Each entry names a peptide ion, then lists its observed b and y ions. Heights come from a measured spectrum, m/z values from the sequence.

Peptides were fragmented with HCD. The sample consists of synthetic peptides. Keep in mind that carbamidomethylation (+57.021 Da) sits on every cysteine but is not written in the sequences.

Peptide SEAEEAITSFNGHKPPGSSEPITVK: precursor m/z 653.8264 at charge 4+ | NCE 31
'147.113': 68 y1
'217.082': 100 b2
'246.181': 7 y2
'279.186': 1 y5^2
'288.119': 23 b3
'347.229': 6 y3
'417.162': 8 b4
'507.777': 3 y10^2
'556.303': 35 y11^2
'557.366': 23 y5
'565.634': 4 y16^3
'594.644': 4 y17^3
'617.241': 2 b6
'628.327': 14 y18^3
'666.021': 8 y19^3
'686.408': 1 y6
'688.880': 6 y13^2
'689.701': 5 y20^3
'717.391': 5 y14^2
'718.331': 1 b21^3
'730.325': 1 b7
'732.715': 4 y21^3
'773.440': 1 y7
'774.412': 8 y15^2
'775.729': 12 y22^3
'799.408': 9 y23^3
'847.947': 10 y16^2
'860.472': 1 y8
'876.913': 1 b17^2
'891.463': 26 y17^2
'917.494': 1 y9
'918.405': 2 b9
'941.987': 31 y18^2
'998.529': 25 y19^2
'1014.547': 7 y10
'1034.047': 9 y20^2
'1098.568': 6 y21^2
'1111.599': 35 y11
'1239.694': 1 y12

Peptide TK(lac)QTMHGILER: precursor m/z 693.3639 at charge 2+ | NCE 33
'175.119': 61 y1
'302.171': 58 b2
'304.162': 8 y2
'417.246': 18 y3
'430.230': 19 b3
'530.330': 7 y4
'531.277': 6 b4
'542.782': 7 y9^2
'587.351': 64 y5
'642.840': 18 y10^2
'724.410': 61 y6
'855.451': 43 y7
'956.498': 73 y8
'1084.557': 100 y9
'1211.609': 7 b10

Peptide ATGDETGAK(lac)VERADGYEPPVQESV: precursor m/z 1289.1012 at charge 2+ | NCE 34
'118.086': 3 y1
'173.092': 2 b2
'205.118': 8 y2
'230.114': 6 b3
'345.140': 4 b4
'462.219': 3 y4
'658.341': 8 y6
'755.393': 100 y7
'903.405': 3 b9
'1002.474': 3 b10
'1287.618': 4 b12
'1473.682': 18 b14
'1575.729': 4 y14
'1693.766': 3 b16
'1822.809': 28 b17